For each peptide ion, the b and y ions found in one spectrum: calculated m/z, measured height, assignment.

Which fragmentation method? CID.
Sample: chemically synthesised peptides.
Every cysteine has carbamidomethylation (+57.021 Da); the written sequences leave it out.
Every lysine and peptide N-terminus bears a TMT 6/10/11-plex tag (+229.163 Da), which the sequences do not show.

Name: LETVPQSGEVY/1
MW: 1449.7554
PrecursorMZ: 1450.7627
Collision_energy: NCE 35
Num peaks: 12
472.297 20 b2
554.246 1 y5
573.345 49 b3
672.413 100 b4
769.466 2 b5
779.357 38 y7
878.425 2 y8
897.524 15 b6
984.556 12 b7
1041.578 7 b8
1170.620 61 b9
1269.689 67 b10

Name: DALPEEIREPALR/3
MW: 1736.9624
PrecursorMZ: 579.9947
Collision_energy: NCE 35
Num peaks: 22
175.119 5 y1
288.203 2 y2
345.197 10 b1
371.222 2 y6^2
416.234 11 b2
427.764 100 y7^2
456.293 46 y4
492.285 43 y8^2
529.318 44 b3
556.807 3 y9^2
585.336 5 y5
605.333 7 y10^2
626.371 1 b4
641.846 38 b9^2
661.875 4 y11^2
690.372 3 b10^2
697.394 37 y12^2
725.891 29 b11^2
755.414 31 b5
782.433 60 b12^2
884.456 44 b6
997.540 3 b7

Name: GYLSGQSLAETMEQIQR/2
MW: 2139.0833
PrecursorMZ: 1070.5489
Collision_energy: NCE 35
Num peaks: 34
416.262 7 y3
450.255 39 b2
544.320 32 y4
563.339 39 b3
609.811 4 y10^2
650.371 32 b4
673.363 14 y5
707.393 14 b5
717.356 4 y12^2
789.383 4 y14^2
804.403 18 y6
835.451 57 b6
845.925 7 y15^2
905.451 100 y7
922.483 43 b7
927.457 7 y16^2
1034.494 39 y8
1035.567 64 b8
1105.531 50 y9
1106.604 68 b9
1218.615 29 y10
1235.647 54 b10
1305.647 46 y11
1336.695 18 b11
1433.705 11 y12
1467.735 11 b12
1490.727 36 y13
1577.759 39 y14
1596.778 21 b13
1690.843 18 y15
1724.836 11 b14
1837.920 7 b15
1853.906 7 y16
1965.979 14 b16

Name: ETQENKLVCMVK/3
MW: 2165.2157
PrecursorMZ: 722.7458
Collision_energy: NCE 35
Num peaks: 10
376.276 50 y1
594.835 50 b6^2
651.377 75 b7^2
700.911 100 b8^2
766.415 50 y4
780.926 25 b9^2
846.447 25 b10^2
865.484 25 y5
895.981 50 b11^2
904.512 50 y11^2

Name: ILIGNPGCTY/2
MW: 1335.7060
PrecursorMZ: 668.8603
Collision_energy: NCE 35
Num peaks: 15
283.129 12 y2
343.254 7 b1
443.159 3 y3
456.338 12 b2
569.422 26 b3
597.234 85 y5
626.444 4 b4
711.277 3 y6
740.487 100 b5
768.298 16 y7
881.382 5 y8
894.561 8 b7
994.466 9 y9
1054.592 24 b8
1155.639 2 b9

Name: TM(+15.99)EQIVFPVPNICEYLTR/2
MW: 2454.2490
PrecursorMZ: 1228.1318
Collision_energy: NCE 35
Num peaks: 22
552.314 6 y4
607.296 4 b3
681.357 1 y5
735.354 12 b4
841.387 6 y6
848.439 20 b5
947.507 34 b6
954.471 3 y7
1068.514 2 y8
1094.575 36 b7
1165.567 62 y9
1191.628 2 b8
1264.635 4 y10
1290.697 17 b9
1361.688 100 y11
1508.757 65 y12
1607.825 32 y13
1614.876 1 b12
1720.909 8 y14
1848.968 5 y15
1903.950 2 b14
1978.010 2 y16

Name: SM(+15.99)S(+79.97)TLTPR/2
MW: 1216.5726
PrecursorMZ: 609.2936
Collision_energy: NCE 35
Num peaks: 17
175.119 8 y1
272.172 45 y2
294.179 2 y5^2
317.202 4 b1
373.219 34 y3
377.678 10 y6^2
451.196 4 y7^2
464.238 7 b2
486.303 9 y4
587.351 100 y5
631.236 4 b3
732.284 5 b4
754.349 11 y6
845.368 22 b5
901.385 1 y7
946.415 6 b6
1043.468 13 b7

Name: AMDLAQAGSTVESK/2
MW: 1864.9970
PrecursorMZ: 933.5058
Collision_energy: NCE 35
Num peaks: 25
301.207 6 b1
376.276 9 y1
432.248 11 b2
463.308 33 y2
547.275 100 b3
592.350 24 y3
660.359 33 b4
691.419 13 y4
731.396 40 b5
792.466 14 y5
859.455 67 b6
879.498 15 y6
936.520 4 y7
987.513 11 b8
1007.557 44 y8
1074.545 7 b9
1135.616 28 y9
1175.593 6 b10
1206.653 31 y10
1274.661 7 b11
1319.737 73 y11
1403.704 23 b12
1434.764 12 y12
1490.736 6 b13
1565.804 8 y13

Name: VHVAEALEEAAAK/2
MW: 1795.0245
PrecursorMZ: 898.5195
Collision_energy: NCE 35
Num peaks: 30
329.239 28 b1
376.276 33 y1
418.745 3 b6^2
447.313 27 y2
466.298 58 b2
518.350 28 y3
539.808 1 b8^2
565.366 52 b3
589.387 44 y4
604.330 4 b9^2
636.403 31 b4
639.848 2 b10^2
675.367 1 b11^2
718.430 38 y5
734.404 17 y12^2
765.446 56 b5
836.483 47 b6
847.472 48 y6
949.567 33 b7
960.556 40 y7
1031.593 56 y8
1078.609 32 b8
1160.636 35 y9
1207.652 40 b9
1231.673 100 y10
1278.689 24 b10
1330.742 34 y11
1349.726 24 b11
1420.763 17 b12
1467.800 42 y12

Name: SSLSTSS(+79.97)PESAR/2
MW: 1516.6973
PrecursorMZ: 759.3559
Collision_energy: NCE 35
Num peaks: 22
246.156 1 y2
317.202 3 b1
333.188 14 y3
404.234 4 b2
457.684 1 y8^2
462.231 1 y4
517.318 8 b3
557.742 1 y10^2
559.283 100 y5
601.258 2 y11^2
604.350 8 b4
705.398 8 b5
726.282 11 y6
792.430 4 b6
813.314 2 y7
914.362 3 y8
959.428 2 b7
1001.394 4 y9
1114.478 1 y10
1185.524 7 b9
1201.510 1 y11
1343.593 2 b11

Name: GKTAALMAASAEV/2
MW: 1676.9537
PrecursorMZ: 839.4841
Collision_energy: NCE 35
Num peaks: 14
500.831 12 b6^2
566.352 20 b7^2
601.870 37 b8^2
637.389 49 b9^2
680.905 40 b10^2
716.423 9 b11^2
780.945 100 b12^2
791.397 1 y8
816.534 3 b4
887.571 3 b5
1000.656 6 b6
1131.696 5 b7
1202.733 5 b8
1273.770 3 b9